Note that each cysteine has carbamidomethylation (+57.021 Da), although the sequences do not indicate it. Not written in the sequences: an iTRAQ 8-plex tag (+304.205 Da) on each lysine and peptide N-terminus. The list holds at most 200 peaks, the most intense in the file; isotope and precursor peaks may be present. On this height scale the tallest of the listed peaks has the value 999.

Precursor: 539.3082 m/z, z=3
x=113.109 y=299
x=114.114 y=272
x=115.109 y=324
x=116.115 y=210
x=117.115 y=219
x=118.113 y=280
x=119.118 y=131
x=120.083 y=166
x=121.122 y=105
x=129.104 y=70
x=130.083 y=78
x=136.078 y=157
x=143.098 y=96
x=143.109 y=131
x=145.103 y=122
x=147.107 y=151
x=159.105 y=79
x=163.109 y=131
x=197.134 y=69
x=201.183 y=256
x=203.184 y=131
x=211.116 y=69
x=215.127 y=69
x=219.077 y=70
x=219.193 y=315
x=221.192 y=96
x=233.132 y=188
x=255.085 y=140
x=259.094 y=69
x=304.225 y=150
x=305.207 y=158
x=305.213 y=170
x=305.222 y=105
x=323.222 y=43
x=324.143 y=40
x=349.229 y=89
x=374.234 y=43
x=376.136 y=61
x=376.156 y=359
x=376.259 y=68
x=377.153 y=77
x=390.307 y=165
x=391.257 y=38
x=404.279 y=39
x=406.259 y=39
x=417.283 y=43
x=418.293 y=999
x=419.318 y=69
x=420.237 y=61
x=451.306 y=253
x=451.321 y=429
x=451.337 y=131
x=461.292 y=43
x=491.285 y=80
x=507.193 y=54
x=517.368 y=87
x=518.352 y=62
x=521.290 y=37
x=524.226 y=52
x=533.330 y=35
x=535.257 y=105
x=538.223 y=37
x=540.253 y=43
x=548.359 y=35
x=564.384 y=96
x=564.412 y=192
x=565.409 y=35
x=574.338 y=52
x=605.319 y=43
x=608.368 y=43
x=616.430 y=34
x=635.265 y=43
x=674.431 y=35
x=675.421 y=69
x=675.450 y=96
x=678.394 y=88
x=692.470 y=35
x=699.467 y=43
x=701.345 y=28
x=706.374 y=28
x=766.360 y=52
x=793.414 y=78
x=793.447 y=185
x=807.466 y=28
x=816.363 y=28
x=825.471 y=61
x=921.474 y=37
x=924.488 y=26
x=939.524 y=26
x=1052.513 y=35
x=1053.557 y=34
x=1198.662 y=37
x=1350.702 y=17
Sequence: IPYDMQIK, 0.95
PTMs: only the fixed ones
Monoisotopic mass: 1614.9265 Da
Matched intensity: 46%
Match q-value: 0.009
Stretches of unproven order: P2-D4
Ions assigned:
113.109  reporter
114.114  reporter
115.109  reporter
116.115  reporter
117.115  reporter
118.113  reporter
119.118  reporter
121.122  reporter
136.078  imm(Y)
305.213  cleaved tag
376.156  internal PYD
390.307  a1
418.293  b1
451.321  y1
507.193  internal PYDM
564.412  y2
675.450  y3-NH3
692.470  y3
793.447  b4
924.488  b5
1198.662  y7

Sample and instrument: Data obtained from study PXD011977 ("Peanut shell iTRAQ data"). The sample was taken from Arachis hypogaea. Enzyme: trypsin. Analysis was carried out on TripleTOF 5600.